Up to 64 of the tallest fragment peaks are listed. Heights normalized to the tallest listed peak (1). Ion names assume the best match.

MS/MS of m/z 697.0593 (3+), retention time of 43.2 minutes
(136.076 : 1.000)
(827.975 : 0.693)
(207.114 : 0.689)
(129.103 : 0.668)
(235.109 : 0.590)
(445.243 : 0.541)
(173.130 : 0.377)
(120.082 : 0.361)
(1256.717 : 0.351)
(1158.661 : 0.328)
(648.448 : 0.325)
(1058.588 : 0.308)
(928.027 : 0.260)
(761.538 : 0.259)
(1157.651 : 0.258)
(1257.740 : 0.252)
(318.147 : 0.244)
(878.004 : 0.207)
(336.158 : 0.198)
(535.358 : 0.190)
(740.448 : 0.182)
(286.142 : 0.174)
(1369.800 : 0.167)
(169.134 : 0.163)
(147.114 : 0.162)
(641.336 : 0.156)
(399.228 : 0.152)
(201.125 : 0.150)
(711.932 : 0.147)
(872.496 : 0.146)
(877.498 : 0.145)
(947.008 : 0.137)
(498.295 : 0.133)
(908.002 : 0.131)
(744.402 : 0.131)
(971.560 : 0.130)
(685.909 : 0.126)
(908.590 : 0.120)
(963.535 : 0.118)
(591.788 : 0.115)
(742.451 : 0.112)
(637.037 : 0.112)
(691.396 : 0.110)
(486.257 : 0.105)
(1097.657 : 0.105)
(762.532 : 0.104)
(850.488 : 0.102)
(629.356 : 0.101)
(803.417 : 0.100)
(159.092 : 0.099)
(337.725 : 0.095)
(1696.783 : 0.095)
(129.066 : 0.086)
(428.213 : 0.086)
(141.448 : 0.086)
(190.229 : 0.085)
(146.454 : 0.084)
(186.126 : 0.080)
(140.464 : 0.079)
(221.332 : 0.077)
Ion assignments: y1 +K = 147.114 | y4 +PNS = 445.243 | y6 +AL = 629.356 | y7 +D = 744.402 | y8 +K = 872.496 | y9 +V = 971.560 | y10 +S = 1058.588 | y11 +V = 1157.651 | y12 +V = 1256.717 | y13 +I = 1369.800 | y16^2+ +GDI = 827.975 | y17^2+ +V = 877.498 | y18^2+ +T = 928.027 | y19^2+ +A = 963.535 | b2 +YA = 235.109 | b3 +T = 336.158 | y1-H2O = 129.103 | y4-NH3 = 428.213 | b3-H2O = 318.147 | a2 = 207.114 | int TV-CO = 173.130 | int TV = 201.125 | int GDI = 286.142 | int GDII = 399.228 | imm. Y = 136.076 | y17^2+ iso1 = 878.004 | y11 iso1 = 1158.661
Peptide matches:
1. YATVGDIIVVSVKDALPNSK | 0.99
PTMs: none
Elemental formula: C94H157N23O30
Precursor mass error: +4.5 ppm
Bond coverage: 14 of 19
Precursor neutral mass: 2088.156 Da
Stretches of unproven order: G5-I7, A15-L16, P17-S19

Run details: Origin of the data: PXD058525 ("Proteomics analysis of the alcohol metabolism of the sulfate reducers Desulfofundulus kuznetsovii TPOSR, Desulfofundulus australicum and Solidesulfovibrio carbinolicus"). Experimental condition: material: cells; genotype: wild type; treatment: electron donor: methanol; dose: 20 mM; medium: sulfate basal medium with cobalt and vitamin B12; time: mid-exponential phase. Protease for the digest: trypsin. MS2 spectra: HCD, acquired on Orbitrap Exploris 480.